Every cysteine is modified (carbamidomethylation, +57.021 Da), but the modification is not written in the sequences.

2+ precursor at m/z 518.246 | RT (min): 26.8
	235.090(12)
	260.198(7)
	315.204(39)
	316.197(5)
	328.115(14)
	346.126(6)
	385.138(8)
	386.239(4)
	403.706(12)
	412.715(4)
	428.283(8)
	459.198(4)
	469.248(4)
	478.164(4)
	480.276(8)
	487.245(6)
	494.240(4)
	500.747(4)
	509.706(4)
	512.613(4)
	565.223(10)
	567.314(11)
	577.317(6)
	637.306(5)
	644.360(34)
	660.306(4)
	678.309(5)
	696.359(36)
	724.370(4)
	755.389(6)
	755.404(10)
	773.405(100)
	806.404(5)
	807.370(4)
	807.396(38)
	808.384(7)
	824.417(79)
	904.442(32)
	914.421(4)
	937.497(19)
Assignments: 235.090 -> a2, 315.204 -> y3, 328.115 -> int(ESE-H2O), 346.126 -> int(ESE), 428.283 -> y4, 644.360 -> y6, 755.389 -> y7-H2O, 773.405 -> y7, 904.442 -> y8
Sequence: MMESEIPAK (0.99)
Formula: C43H74N10O15S2; Explained intensity: 44%; Bonds covered: 5 of 8; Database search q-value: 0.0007; Measured neutral mass: 1034.477 Da; Order not fixed by the main ion series: S4-E5, P7-K9

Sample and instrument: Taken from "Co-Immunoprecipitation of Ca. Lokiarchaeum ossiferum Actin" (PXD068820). The sample analysed here came from Candidatus Lokiarchaeum ossiferum. The peptides result from digestion with trypsin. Instrument: timsTOF HT.